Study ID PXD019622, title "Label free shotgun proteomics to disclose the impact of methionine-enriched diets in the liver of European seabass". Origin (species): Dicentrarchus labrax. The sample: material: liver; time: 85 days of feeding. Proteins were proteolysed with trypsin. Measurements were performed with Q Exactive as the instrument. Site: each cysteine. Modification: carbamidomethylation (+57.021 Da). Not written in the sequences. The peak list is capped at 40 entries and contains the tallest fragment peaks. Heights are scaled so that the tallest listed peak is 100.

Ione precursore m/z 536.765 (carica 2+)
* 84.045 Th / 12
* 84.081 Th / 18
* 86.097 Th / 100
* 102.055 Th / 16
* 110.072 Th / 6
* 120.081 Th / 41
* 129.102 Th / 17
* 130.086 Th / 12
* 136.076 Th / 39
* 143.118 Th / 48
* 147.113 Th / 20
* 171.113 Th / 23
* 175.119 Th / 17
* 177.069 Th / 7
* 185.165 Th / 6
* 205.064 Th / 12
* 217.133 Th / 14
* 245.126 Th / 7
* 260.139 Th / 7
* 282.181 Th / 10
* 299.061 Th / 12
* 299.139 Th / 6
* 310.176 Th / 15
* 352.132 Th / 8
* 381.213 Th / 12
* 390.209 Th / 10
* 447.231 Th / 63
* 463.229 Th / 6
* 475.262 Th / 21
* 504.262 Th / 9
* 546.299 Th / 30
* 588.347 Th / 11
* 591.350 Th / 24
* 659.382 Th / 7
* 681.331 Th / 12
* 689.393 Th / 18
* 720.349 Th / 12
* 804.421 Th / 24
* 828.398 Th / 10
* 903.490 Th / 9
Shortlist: {"M(+15.99)GFEPLAYK selected as M+1": 0.90, "FPFSYQGAR": 0.05}
The evidence is split between these peptides.
Modified residues: oxidation on M1
Residues whose order the peaks leave open: M1-G2, P5-L6
Identified fragments under the best match: 84.045 E-H2O immonium; 84.081 K-NH3 immonium; 86.097 L/I immonium; 102.055 E immonium; 120.081 F immonium; 129.102 y1-H2O; 130.086 y1-NH3; 136.076 Y immonium; 147.113 y1; 177.069 a2; 205.064 b2; 282.181 internal PLA; 310.176 y2; 352.132 b3; 381.213 y3; 504.262 parent-CH4SO^2+; 591.350 y5
Probable co-eluting peptide: GIVDTLTAQR (2+), giving 171.113 b2; 175.119 y1; 475.262 y4; 588.347 y5; 689.393 y6; 804.421 y7; 903.490 y8